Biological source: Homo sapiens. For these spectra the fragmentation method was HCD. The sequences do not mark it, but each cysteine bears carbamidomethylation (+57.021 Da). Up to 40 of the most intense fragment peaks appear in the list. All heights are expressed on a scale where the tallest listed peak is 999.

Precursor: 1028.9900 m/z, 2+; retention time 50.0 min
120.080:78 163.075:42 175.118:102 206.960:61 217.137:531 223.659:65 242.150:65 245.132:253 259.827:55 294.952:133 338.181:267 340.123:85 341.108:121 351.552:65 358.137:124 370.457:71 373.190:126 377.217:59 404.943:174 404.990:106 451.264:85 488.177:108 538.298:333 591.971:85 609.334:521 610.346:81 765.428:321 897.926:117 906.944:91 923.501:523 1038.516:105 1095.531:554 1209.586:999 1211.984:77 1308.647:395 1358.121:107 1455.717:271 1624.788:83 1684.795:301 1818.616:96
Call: MIQGGDFVNGDGTGVASIYR (prob. 99%)
Modified residues: none | Elemental formula: C88H137N25O30S | Precursor error: -1.4 ppm | Cleavages seen: 14 of 19 | Source protein: Peptidyl-prolyl cis-trans isomerase H (PPIH, O43447) | Residues: 73-92 | Organism: Homo sapiens | Observed mass: 2055.965 Da
Ion assignments:
120.080 78 immonium F
163.075 42 unassigned
175.118 102 y1
206.960 61 unassigned
217.137 531 a2
223.659 65 unassigned
242.150 65 internal-IQ
245.132 253 b2
259.827 55 unassigned
294.952 133 unassigned
338.181 267 y2
340.123 85 unassigned
341.108 121 unassigned
351.552 65 unassigned
358.137 124 internal-QGGD
370.457 71 unassigned
373.190 126 b3
377.217 59 unassigned
404.943 174 unassigned
404.990 106 unassigned
451.264 85 y3
488.177 108 unassigned
538.298 333 y4
591.971 85 unassigned
609.334 521 y5
610.346 81 unassigned
765.428 321 y7
897.926 117 y18-H2O++
906.944 91 unassigned
923.501 523 y9
1038.516 105 y10
1095.531 554 y11
1209.586 999 y12
1211.984 77 unassigned
1308.647 395 y13
1358.121 107 unassigned
1455.717 271 y14
1624.788 83 unassigned
1684.795 301 y17
1818.616 96 unassigned